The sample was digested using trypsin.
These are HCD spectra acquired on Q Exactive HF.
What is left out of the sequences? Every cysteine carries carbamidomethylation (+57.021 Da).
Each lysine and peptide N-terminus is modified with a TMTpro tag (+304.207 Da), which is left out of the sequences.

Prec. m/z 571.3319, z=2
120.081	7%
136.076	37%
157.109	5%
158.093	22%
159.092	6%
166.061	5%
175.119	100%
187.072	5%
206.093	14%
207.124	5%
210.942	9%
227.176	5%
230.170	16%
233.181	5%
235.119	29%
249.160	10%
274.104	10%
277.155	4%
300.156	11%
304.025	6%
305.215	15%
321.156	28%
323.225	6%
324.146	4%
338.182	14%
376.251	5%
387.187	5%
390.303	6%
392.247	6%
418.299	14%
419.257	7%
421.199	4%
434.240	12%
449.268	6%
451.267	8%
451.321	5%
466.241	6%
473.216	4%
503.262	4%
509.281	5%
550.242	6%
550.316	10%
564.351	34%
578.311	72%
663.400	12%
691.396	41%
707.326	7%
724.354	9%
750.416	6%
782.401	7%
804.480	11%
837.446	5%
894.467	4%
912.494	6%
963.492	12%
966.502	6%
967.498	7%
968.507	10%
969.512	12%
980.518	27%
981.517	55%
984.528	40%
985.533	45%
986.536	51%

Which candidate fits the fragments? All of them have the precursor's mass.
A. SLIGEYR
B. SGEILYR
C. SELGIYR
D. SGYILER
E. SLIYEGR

SGEILYR, option B.

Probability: 99%
Ions assigned: y1 +R at 175.119 | y2 +Y at 338.182 | y3 +L at 451.267 | y4 +I at 564.351 | y6 +GE at 750.416 | b1 +S at 392.247 | b2 +G at 449.268 | b3 +E at 578.311 | b4 +I at 691.396 | b5 +L at 804.480 | y1-H2O at 157.109 | y1-NH3 at 158.093 | y2-NH3 at 321.156 | y3-NH3 at 434.240 | a3 at 550.316 | a4 at 663.400 | internal GE at 187.072 | internal IL at 227.176 | internal LY-CO at 249.160 | internal LY at 277.155 | internal GEI at 300.156 | immonium Y at 136.076 | cleaved tag at 305.215